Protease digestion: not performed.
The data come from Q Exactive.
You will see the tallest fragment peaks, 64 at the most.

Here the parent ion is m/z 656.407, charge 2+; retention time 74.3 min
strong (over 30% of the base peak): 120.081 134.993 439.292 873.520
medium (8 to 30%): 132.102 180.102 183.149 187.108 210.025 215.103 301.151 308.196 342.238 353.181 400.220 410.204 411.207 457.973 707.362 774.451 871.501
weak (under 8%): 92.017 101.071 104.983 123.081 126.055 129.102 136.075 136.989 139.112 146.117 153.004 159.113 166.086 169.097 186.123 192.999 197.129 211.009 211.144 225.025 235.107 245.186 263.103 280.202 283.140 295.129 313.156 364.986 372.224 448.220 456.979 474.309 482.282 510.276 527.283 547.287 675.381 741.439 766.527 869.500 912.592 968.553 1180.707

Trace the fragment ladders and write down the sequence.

At charge 2+, a precursor m/z of 656.407 gives a neutral mass of 1310.799 Da.

y series, read from the C-terminus, starting from water plus a proton (19.018):
y1 132.102: +113.084 = L/I
y2 245.186: +113.084 = L/I
y3 342.238: +97.052 = P
y4 439.292: +97.054 = P
y 912.592: +473.300 = an open gap
Remaining mass between the last y ion and MH+: 399.21 = an open gap

The b series goes from the N-terminus, and its starting value is a proton (1.007):
b2 187.108: +186.101 = possibly S + V (order not shown)
b3 301.151: +114.043 = N
b4 400.220: +99.069 = V
b5 547.287: +147.067 = F
b6 675.381: +128.094 = K
b7 774.451: +99.070 = V
b8 873.520: +99.069 = V
b 1180.707: +307.187 = an open gap
Remainder from the last b ion to MH+ minus water: 113.09 = L/I

From these steps alone: <gap 186.101>NVFKVVPPLL. Leu and Ile weigh the same, so both are written L.

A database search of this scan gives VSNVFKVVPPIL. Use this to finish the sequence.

186.101: VS, 186.100 by calculation
The peptide's calculated mass is 1310.796 Da.

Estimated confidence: near certain
What each peak is:
132.102 → y1 +L
245.186 → y2 +I
342.238 → y3 +P
439.292 → y4 +P
912.592 → y8
187.108 → b2 +VS
301.151 → b3 +N
400.220 → b4 +V
547.287 → b5 +F
675.381 → b6 +K
774.451 → b7 +V
873.520 → b8 +V
1180.707 → b11 +PPI
169.097 → b2-H2O
283.140 → b3-H2O
159.113 → a2
372.224 → a4
183.149 → internal PI-CO
197.129 → internal VP
211.144 → internal PI
308.196 → internal PPI
448.220 → internal SNVF
474.309 → internal VFKV
120.081 → immonium F